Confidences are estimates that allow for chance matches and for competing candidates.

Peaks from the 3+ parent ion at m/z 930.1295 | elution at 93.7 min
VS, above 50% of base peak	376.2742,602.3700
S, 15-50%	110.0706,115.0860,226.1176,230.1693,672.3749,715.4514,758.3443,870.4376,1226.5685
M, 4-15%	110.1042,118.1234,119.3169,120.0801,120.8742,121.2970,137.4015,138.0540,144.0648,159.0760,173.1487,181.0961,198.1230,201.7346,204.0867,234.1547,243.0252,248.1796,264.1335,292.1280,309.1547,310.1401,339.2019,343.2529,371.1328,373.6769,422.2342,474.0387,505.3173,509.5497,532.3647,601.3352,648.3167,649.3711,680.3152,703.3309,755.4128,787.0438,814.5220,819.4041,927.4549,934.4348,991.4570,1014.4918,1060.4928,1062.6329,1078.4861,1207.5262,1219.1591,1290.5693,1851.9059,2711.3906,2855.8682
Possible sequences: {"[TMT6plex]-IEEAM[Oxidation]DGSET[Phospho]PQLFTVLPEK[TMT6plex]": "99%"}
Modifications: a TMT 6/10/11-plex tag on the N-terminus, oxidation on M5, phosphorylation on T10 and a TMT 6/10/11-plex tag on K20; Formula: C114[13C]8H197N24[15N]2O43PS; Error: -1.0 ppm; Share of listed intensity explained: 61%; Bond coverage: 14 of 19; Neutral mass: 2787.367 Da; Order taken from the database: T10-L13, F14-T15
Peak labels:
imm(F) 120.08
int PQ-CO 198.12
int PQ 226.12
whole tag 230.17
int PQL 339.20
b1 343.25
y1 376.27
y2 505.32
b3 601.34
y3 602.37
b4 672.37
y4 715.45
b5-CH4SO 755.41
y5 814.52
b5 819.40
b6-CH4SO 870.44
b7-CH4SO 927.45
b6 934.43
b7 991.46
b8-CH4SO 1014.49
y7 1062.63
b8 1078.49
b9 1207.53
b10-H3PO4 1290.57

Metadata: The sample under study is from Homo sapiens. Sample conditions: material: biliary tract cancer cells; strain: KKU-100; time: 15 min; extract: Fe(III)-IMAC phosphopeptide enrichment. The digest was prepared with trypsin. Spectrometer: Q Exactive.